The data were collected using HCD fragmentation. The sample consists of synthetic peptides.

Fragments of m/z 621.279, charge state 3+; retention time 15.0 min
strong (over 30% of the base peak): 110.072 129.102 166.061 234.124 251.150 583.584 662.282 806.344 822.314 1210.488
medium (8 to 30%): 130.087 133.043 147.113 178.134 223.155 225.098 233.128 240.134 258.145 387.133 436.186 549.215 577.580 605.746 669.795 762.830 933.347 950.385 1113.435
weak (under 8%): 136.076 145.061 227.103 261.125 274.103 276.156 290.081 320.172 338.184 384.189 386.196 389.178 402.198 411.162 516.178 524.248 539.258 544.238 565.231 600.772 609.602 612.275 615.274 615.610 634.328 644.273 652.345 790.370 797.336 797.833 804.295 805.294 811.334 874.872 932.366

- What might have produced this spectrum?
  LHSGEKPYQC[+57.0215]PEC[+57.0215]EK (confidence 99%)

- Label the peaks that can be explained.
  147.11  y1
276.16  y2
436.19  y3
565.23  y4
662.28  y5
822.31  y6
1113.44  y8
1210.49  y9
605.75  y9 2+
669.80  y10 2+
762.83  y12 2+
806.34  y13 2+
874.87  y14 2+
583.58  y14 3+
251.15  b2
338.18  b3
524.25  b5
652.35  b6
600.77  b10 2+
129.10  y1-H2O
130.09  y1-NH3
258.15  y2-H2O
644.27  y5-H2O
804.30  y6-H2O
805.29  y6-NH3
932.37  y7-H2O
933.35  y7-NH3
797.34  y13-H2O 2+
797.83  y13-NH3 2+
320.17  b3-H2O
634.33  b6-H2O
223.16  a2
615.27  precursor-H2O 3+
615.61  precursor-NH3 3+
145.06  SG internal
225.10  HS internal
227.10  PE internal
233.13  PY-CO internal
261.13  PY internal
274.10  SGE internal
290.08  EC[+57.0215] internal
387.13  C[+57.0215]PE internal
402.20  SGEK internal
411.16  HSGE internal
516.18  PEC[+57.0215]E internal
549.22  PYQC[+57.0215] internal
110.07  Imm-H
133.04  Imm-C(cam)
136.08  Imm-Y